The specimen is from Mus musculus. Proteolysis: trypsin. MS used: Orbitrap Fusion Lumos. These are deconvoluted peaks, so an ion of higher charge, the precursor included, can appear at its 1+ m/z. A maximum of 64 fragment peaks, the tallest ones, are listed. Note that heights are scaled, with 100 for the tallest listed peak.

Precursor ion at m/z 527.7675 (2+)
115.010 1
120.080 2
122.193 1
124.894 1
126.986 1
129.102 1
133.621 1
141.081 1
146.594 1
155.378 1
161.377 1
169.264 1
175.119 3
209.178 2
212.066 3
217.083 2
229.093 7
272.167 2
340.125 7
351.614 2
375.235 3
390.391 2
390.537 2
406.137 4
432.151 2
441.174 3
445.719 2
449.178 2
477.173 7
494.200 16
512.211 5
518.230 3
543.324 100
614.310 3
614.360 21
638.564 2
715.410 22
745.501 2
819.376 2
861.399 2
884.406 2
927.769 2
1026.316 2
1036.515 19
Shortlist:
  D(-18.01)GGQTAPASIR [0.85]
Bonds covered: 6 of 10
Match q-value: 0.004
Protein match: Gelsolin (Gsn, P13020)
Protein positions: 552-562
Precursor neutral mass: 1053.520 Da
Annotation:
175.119  y1
375.235  y3
543.324  y5
272.167  y5^2+
614.360  y6
715.410  y7
212.066  b3
340.125  b4
441.174  b5
512.211  b6
494.200  b6-H2O